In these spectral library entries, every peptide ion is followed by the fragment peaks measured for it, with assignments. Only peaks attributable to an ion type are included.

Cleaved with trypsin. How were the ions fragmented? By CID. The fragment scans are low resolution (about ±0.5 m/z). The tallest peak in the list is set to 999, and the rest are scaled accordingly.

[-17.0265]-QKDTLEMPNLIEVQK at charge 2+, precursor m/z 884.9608
<355.14, 50> [b3] / <374.28, 37> [y3] / <438.30, 39> [b4-18] /
<456.28, 43> [b4] / <486.30, 32> [y4-17] / <503.38, 80> [y4] /
<504.37, 16> [y4 13C] / <541.45, 25> [a5] / <551.43, 31> [b5-18] /
<569.46, 58> [b5] / <616.51, 68> [y5] / <617.41, 17> [y5 13C] /
<670.44, 23> [a6] / <680.36, 122> [b6-18] / <698.42, 158> [b6] /
<699.62, 31> [b6 13C] / <729.60, 27> [y6] / <730.53, 15> [y6 13C] /
<801.43, 42> [a7] / <811.41, 122> [b7-18] / <829.41, 310> [b7] /
<830.42, 69> [b7 13C] / <843.61, 42> [y7] / <844.72, 16> [y7 13C] /
<940.62, 999> [y8] / <941.60, 378> [y8 13C] / <1054.72, 24> [y9-17] /
<1071.68, 553> [y9] / <1072.66, 229> [y9 13C] / <1135.58, 22> [b10-18] /
<1153.68, 44> [b10] / <1182.72, 47> [y10-18] / <1200.73, 414> [y10] /
<1201.72, 170> [y10 13C] / <1266.64, 76> [b11] / <1267.70, 39> [b11 13C] /
<1313.76, 78> [y11] / <1314.80, 35> [y11 13C] / <1395.74, 65> [b12] /
<1414.87, 35> [y12] / <1415.89, 22> [y12 13C] / <1476.85, 22> [b13-18] /
<1494.79, 58> [b13] / <1495.86, 23> [b13 13C] / <1622.95, 22> [b14]
Estimated confidence: confident, 99%

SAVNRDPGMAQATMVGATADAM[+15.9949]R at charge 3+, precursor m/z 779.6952
<508.22, 195> [y4] / <564.27, 75> [b11^2] / <579.19, 234> [y5] /
<580.24, 84> [y5 13C] / <599.91, 103> [b12^2] / <641.47, 131> [b13-18^2] /
<643.42, 130> [b6] / <650.54, 216> [b13^2] / <670.01, 62> [y13^2] /
<680.39, 260> [y6] / <681.30, 48> [y6 13C] / <705.78, 155> [y14^2] /
<707.04, 514> [b14-18^2] / <751.44, 368> [y7] / <752.48, 152> [y7 13C] /
<756.54, 274> [b15-18^2] / <765.49, 999> [b15^2] / <770.97, 199> [y15^2] /
<808.37, 696> [y8] / <809.50, 207> [y8 13C] / <820.65, 120> [b17-18^2] /
<829.31, 156> [b17^2] / <848.05, 107> [y17^2] / <870.97, 158> [b18-18^2] /
<880.04, 402> [b18^2] / <889.43, 57> [y9-18] / <906.62, 329> [b19-18^2] /
<907.46, 368> [y9] / <908.52, 96> [y9 13C] / <915.65, 357> [b19^2] /
<928.46, 93> [b9] / <973.17, 117> [b20^2] / <1038.40, 145> [y10] /
<1127.65, 55> [b11] / <1198.61, 57> [b12] / <1210.58, 61> [y12] /
<1299.75, 58> [b13]
Estimated confidence: confident, 99%

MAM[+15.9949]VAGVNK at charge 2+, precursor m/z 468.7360
<175.06, 143> [a2] / <203.07, 152> [b2] / <244.19, 60> [y2-17] /
<261.14, 174> [y2] / <350.15, 483> [b3] / <351.12, 63> [b3 13C] /
<360.30, 59> [y3] / <367.85, 665> [y7^2] / <403.45, 361> [y8^2] /
<417.27, 653> [y4] / <418.31, 103> [y4 13C] / <449.22, 345> [b4] /
<450.34, 78> [b4 13C] / <460.10, 352> [precursor-18^2] / <488.33, 904> [y5] /
<489.38, 145> [y5 13C] / <520.22, 390> [b5] / <521.37, 81> [b5 13C] /
<577.28, 70> [b6] / <587.43, 996> [y6] / <588.43, 283> [y6 13C] /
<658.32, 24> [b7-18] / <676.38, 225> [b7] / <677.46, 57> [b7 13C] /
<734.48, 999> [y7] / <735.49, 259> [y7 13C] / <790.52, 98> [b8] /
<805.53, 337> [y8] / <806.53, 101> [y8 13C]
Estimated confidence: confident, 99%

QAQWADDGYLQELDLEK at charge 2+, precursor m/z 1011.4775
<389.29, 64> [y3] / <497.06, 136> [b4-17] / <498.18, 20> [b4-17 13C] /
<504.35, 286> [y4] / <505.45, 31> [y4 13C] / <568.17, 218> [b5-17] /
<569.16, 25> [b5-17 13C] / <585.26, 65> [b5] / <617.36, 132> [y5] /
<618.46, 29> [y5 13C] / <683.12, 53> [b6-17] / <700.41, 69> [b6] /
<746.42, 342> [y6] / <747.43, 71> [y6 13C] / <798.31, 61> [b7-17] /
<815.30, 98> [b7] / <816.47, 32> [b7 13C] / <848.09, 106> [y14^2] /
<855.26, 117> [b8-17] / <857.35, 57> [y7-17] / <872.31, 19> [b8] /
<874.36, 243> [y7] / <875.32, 81> [y7 13C] / <912.17, 305> [y15^2] /
<987.48, 357> [y8] / <988.55, 111> [y8 13C] / <1002.33, 999> [precursor-18^2] /
<1017.45, 39> [b9-18] / <1018.27, 182> [b9-17] / <1019.32, 45> [b9-17 13C] /
<1035.38, 86> [b9] / <1036.36, 26> [b9 13C] / <1131.25, 171> [b10-17] /
<1132.27, 66> [b10-17 13C] / <1148.42, 82> [b10] / <1149.39, 23> [b10 13C] /
<1150.39, 78> [y9] / <1151.57, 47> [y9 13C] / <1207.48, 291> [y10] /
<1208.56, 160> [y10 13C] / <1258.58, 32> [b11-18] / <1322.48, 222> [y11] /
<1323.46, 87> [y11 13C] / <1405.48, 71> [b12] / <1406.34, 51> [b12 13C] /
<1437.49, 380> [y12] / <1438.60, 156> [y12 13C] / <1500.75, 66> [b13-18] /
<1501.56, 140> [b13-17] / <1502.57, 75> [b13-17 13C] / <1508.60, 189> [y13] /
<1509.51, 138> [y13 13C] / <1694.62, 128> [y14] / <1695.60, 71> [y14 13C]
Estimated confidence: confident, 99%

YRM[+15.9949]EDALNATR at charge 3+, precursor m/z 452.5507
<175.17, 93> [y1] / <276.21, 88> [y2] / <287.65, 94> [y5^2] /
<323.28, 42> [y6^2] / <330.21, 105> [y3-17] / <347.23, 355> [y3] /
<356.29, 160> [b5^2] / <391.78, 245> [b6^2] / <439.37, 448> [b7-18^2 or a3] /
<461.29, 999> [y4] / <462.31, 116> [y4 13C] / <505.33, 256> [b8^2] /
<540.81, 129> [b9^2] / <596.39, 58> [b4] / <645.48, 51> [y6] /
<711.37, 123> [b5] / <712.39, 31> [b5 13C] / <782.39, 340> [b6] /
<783.36, 57> [b6 13C] / <895.50, 76> [b7] / <896.54, 40> [b7 13C]
Estimated confidence: confident, 99%